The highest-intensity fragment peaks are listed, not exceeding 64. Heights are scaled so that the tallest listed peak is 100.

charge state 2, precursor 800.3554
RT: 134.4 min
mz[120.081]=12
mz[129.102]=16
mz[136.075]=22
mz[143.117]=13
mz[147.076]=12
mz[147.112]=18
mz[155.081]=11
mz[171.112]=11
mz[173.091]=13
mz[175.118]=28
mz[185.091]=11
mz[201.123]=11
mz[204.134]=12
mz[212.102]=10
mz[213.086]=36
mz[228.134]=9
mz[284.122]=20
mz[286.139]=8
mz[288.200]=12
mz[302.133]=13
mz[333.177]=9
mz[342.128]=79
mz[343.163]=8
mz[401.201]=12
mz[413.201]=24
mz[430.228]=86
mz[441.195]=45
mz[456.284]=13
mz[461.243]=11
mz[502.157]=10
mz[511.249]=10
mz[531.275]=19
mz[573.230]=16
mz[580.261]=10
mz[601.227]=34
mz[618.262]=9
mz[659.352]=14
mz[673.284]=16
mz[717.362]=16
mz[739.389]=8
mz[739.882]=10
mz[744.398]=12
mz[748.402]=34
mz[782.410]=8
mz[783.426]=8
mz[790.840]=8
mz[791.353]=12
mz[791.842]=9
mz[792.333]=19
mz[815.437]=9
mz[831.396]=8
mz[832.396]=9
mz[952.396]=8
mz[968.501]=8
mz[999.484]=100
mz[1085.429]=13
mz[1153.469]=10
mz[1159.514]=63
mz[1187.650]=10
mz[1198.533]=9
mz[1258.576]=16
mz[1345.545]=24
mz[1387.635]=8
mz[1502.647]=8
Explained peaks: 147.112 y1 +K, 333.177 y3 +GE, 430.228 y4 +P, 531.275 y5 +T, 831.396 y7 +NW, 999.484 y9 +PA, 1159.514 y10 +C(cam), 580.261 y10 2+, 1258.576 y11 +V, 1387.635 y12 +E, 1502.647 y13 +D, 213.086 b2 +PD, 342.128 b3 +E, 441.195 b4 +V, 601.227 b5 +C(cam), 129.102 y1-H2O, 413.201 y4-NH3, 185.091 a2, 573.230 a5, 791.353 prec-H2O 2+, 791.842 prec-NH3 2+, 155.081 internal PG, 284.122 internal PGE
Match: PDEVC(cam)PANWTPGEK
Conf.: firm
Modified residues: carbamidomethylation on C5
Theoretical neutral mass: 1598.7035 Da
Intensity explained: 56%
Bond coverage: 10 of 13
Measured neutral mass: 1598.696 Da
Termini: one end was not made by the enzyme

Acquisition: Proteins were cut into peptides with trypsin. Acquisition: HCD on Q Exactive.